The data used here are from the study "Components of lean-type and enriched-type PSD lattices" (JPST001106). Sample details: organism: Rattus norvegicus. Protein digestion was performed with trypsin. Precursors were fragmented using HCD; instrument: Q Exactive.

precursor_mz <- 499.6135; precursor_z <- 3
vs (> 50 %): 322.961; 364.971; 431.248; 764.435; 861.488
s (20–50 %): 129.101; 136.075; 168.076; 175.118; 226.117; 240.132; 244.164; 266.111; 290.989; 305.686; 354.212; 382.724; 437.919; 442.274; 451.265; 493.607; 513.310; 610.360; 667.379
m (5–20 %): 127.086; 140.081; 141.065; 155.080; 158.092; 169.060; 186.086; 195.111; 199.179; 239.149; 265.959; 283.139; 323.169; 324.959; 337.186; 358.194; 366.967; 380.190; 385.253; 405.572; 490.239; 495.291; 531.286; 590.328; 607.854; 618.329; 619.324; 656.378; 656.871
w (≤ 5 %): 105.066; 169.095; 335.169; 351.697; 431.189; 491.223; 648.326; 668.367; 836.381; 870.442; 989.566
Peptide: QGPPQKPPGPAGPIR
Confidence in the match: 0.99
Modifications: none
Chemical formula: C67H109N21O18
Precursor mass error: -4.9 ppm
Bonds covered: 12 of 14
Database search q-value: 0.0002
Residues whose order the peaks leave open: Q1-G2, P13-I14
Peak labels: 127.09 internal GP-CO, 155.08 internal GP, 158.09 a2, 168.08 b2-H2O, 169.06 b2-NH3, 169.10 internal PA, 175.12 y1, 186.09 b2, 195.11 internal PP, 226.12 internal PQ, 266.11 b3-NH3, 283.14 b3, 305.69 y6^2, 323.17 internal PPQ, 354.21 internal PQK, 358.19 b7-H2O^2, 380.19 b4, 382.72 y8^2, 385.25 y3, 405.57 y12^3, 431.25 y9^2, 437.92 y13^3, 442.27 y4, 451.27 internal PPQK, 490.24 b5-H2O, 491.22 b5-NH3, 493.61 p-H2O^3, 495.29 y10^2, 513.31 y5, 607.85 y12^2, 610.36 y6, 618.33 b6-H2O, 656.38 y13^2, 667.38 y7, 764.44 y8, 861.49 y9, 870.44 b9-NH3